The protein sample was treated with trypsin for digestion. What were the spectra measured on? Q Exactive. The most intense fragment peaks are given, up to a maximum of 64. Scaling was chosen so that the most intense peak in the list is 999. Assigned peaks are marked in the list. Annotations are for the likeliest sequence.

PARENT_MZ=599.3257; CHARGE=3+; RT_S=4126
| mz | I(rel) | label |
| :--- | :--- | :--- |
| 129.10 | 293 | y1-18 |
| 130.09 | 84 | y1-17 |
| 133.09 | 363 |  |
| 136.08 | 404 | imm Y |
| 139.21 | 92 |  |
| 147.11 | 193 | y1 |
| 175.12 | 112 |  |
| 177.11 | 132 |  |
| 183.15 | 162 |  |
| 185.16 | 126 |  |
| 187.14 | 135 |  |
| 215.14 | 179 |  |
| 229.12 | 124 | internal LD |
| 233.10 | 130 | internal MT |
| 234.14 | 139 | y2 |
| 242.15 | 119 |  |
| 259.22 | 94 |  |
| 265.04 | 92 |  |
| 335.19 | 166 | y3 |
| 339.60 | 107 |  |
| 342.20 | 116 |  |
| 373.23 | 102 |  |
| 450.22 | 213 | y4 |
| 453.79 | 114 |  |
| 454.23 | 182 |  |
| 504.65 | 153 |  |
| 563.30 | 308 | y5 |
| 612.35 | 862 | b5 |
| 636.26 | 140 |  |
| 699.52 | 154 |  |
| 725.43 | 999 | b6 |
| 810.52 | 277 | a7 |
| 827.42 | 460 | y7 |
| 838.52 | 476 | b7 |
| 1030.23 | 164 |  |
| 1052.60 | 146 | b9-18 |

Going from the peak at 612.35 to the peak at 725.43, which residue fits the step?
The gap comes to 113.08. The residue that fits is leucine or isoleucine (L/I), residue mass 113.08.

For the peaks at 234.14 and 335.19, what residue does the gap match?
The gap is 101.05, which matches threonine (T), residue mass 101.05.

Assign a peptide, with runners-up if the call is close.
INRLDLLMTYLDTSK 99%

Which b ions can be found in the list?
b5, b6 and b7.